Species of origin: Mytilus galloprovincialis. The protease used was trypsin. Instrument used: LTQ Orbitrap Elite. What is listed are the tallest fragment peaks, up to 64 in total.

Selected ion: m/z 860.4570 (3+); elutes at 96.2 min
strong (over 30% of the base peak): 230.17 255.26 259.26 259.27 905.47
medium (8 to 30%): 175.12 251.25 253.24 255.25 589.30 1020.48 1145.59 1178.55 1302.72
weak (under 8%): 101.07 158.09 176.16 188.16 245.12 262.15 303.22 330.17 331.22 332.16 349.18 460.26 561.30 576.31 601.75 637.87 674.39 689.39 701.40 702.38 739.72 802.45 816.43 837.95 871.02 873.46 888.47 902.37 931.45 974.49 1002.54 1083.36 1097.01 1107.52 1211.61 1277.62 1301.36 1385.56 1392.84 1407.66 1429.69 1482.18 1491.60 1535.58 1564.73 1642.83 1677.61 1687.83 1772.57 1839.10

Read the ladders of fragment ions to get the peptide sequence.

The precursor, m/z 860.4570 with charge state 3+, has neutral mass 2578.349 Da.

Beginning at water plus a proton (19.018), read the y ions from the C-terminus:
y1 175.12: +156.10 = R
y2 262.15: +87.03 = S
y3 349.18: +87.03 = S
y5 576.31: +227.13 = a gap (could be A + R, or L/I + N, or Q + V, in either order)
y6 689.39: +113.08 = L/I
y8 905.47: +216.08 = a gap (could be D + T, or E + S, in either order)
y9 1020.48: +115.01 = a gap consistent with D
y10 1107.52: +87.04 = S
y11 1178.55: +71.03 = A
y12 1277.62: +99.07 = V
Last y ion to whole peptide (MH+): 1301.74 = a gap, not read here

The b-ion series, read from the N-terminus, with a start of 1.007 (one proton):
b1 331.22: +330.21 = T with the terminal +229.16
b2 460.26: +129.04 = E
b3 589.30: +129.04 = E
b4 702.38: +113.08 = L/I
b5 816.43: +114.05 = N
b7 1302.72: +486.29 = a gap (could be E + K(+229.16), in either order)

That gives (tmt)-TEELN[gap 486.29]VAS[gap 115.01][gap 216.08]L[gap 227.13]SSR; these steps do not settle the rest. Mass does not tell L from I, so L stands for either.

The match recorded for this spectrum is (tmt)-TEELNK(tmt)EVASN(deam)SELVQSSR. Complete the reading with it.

The gap of 486.29 is K(tmt)E, calculated 486.300.
The gap of 115.01 is N(deam), calculated 115.027.
The gap of 216.08 is SE, calculated 216.075.
The gap of 227.13 is VQ, calculated 227.127.
Calculated mass 2578.349 Da; observed 2578.349 Da.

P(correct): 0.99
Fragment assignments:
- 905.47: y8
- 230.17: intact tag
- 1020.48: y9
- 175.12: y1
- 589.30: b3
- 1178.55: y11
- 1302.72: b7
- 837.95: b11(2+)
- 303.22: a1
- 331.22: b1
- 1107.52: y10
- 158.09: y1-17
- 460.26: b2
- 816.43: b5
- 1277.62: y12
- 561.30: a3
- 701.40: b8(2+)
- 262.15: y2
- 101.07: immonium Q
- 245.12: y2-17
- 702.38: b4
- 349.18: y3
- 689.39: y6
- 330.17: int SEL
- 873.46: y14-18(2+)
- 674.39: a4
- 332.16: y3-17
- 576.31: y5
- 1002.54: b14(2+)